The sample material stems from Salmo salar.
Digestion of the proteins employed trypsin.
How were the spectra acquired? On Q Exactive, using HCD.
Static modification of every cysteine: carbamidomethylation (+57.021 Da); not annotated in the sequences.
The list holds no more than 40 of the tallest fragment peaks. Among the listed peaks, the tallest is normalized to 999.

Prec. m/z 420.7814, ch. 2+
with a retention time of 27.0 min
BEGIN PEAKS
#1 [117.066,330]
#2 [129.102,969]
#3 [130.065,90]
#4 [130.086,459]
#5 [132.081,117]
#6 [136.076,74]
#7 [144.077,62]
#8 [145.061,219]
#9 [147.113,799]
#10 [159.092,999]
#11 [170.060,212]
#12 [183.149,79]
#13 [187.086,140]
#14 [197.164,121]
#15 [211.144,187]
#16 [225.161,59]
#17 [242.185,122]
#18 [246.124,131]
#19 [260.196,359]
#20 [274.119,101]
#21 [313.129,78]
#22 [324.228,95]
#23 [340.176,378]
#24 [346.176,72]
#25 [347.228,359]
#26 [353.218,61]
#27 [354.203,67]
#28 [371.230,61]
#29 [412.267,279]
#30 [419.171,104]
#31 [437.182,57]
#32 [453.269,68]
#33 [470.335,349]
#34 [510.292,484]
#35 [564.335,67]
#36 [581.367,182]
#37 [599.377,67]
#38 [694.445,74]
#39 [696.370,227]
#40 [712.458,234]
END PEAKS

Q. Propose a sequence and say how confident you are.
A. KLEPLIK, probability 0.99

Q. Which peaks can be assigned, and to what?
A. 129.102 y1-18, 130.086 y1-17, 147.113 y1, 225.161 b2-17, 242.185 b2, 260.196 y2, 324.228 int PLI, 353.218 b3-18, 354.203 b3-17, 371.230 b3, 412.267 prec-17(2+), 453.269 int LEPL, 470.335 y4, 564.335 b5-17, 581.367 b5, 599.377 y5, 694.445 b6, 712.458 y6

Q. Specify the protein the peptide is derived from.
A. Apolipoprotein A-I (apoa1, P27007), residues 137 to 143 (other genes whose proteins hold it: 2).

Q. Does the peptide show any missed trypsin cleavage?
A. 1 altogether: after K1.